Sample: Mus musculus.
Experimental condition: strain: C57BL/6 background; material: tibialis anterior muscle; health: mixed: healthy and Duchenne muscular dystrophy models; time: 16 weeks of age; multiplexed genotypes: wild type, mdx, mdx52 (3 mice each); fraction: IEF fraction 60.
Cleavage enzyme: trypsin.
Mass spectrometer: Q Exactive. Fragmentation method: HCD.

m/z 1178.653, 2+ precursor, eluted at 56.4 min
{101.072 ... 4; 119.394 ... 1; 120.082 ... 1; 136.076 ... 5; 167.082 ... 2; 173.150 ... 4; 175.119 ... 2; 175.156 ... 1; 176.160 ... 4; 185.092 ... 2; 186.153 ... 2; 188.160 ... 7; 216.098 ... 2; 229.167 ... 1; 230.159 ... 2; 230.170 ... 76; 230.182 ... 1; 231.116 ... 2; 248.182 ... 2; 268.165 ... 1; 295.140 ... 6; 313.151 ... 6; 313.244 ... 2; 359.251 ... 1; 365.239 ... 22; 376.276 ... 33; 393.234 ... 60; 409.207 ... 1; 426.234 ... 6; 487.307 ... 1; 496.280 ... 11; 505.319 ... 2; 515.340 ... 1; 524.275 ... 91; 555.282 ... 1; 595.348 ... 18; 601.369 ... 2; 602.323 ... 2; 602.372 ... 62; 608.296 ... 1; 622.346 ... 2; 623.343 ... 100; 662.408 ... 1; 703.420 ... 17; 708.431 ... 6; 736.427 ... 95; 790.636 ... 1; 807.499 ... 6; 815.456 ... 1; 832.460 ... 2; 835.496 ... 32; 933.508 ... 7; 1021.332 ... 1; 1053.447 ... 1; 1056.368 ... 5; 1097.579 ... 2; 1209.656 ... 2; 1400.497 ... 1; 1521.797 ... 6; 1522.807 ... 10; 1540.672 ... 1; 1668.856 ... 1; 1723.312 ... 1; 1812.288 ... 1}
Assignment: (tmt)-YMVLVPSQLYTETPEK(tmt)
Estimated probability: 99%
PTMs: a TMT 6/10/11-plex tag on the N-terminus and a TMT 6/10/11-plex tag on K16
Calculated monoisotopic mass: 2355.2802 Da
Matched intensity: 91%
Backbone bonds with an ion: 12 of 15
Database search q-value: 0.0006
Observed mass: 2355.291 Da
Ions assigned: 101.072 (imm Q), 136.076 (imm Y), 167.082 (int PS-H2O), 185.092 (int PS), 216.098 (int SQ), 230.170 (cleaved tag), 231.116 (int MV), 295.140 (int PSQ-H2O), 313.151 (int PSQ), 359.251 (y1-NH3), 365.239 (a1), 376.276 (y1), 393.234 (b1), 426.234 (int PSQL), 487.307 (y2-H2O), 496.280 (a2), 505.319 (y2), 524.275 (b2), 595.348 (a3), 602.372 (y3), 623.343 (b3), 703.420 (y4), 708.431 (a4), 736.427 (b4), 807.499 (a5), 832.460 (y5), 835.496 (b5), 933.508 (y6), 1209.656 (y8), 1521.797 (y11), 1522.807 (y11 M+1)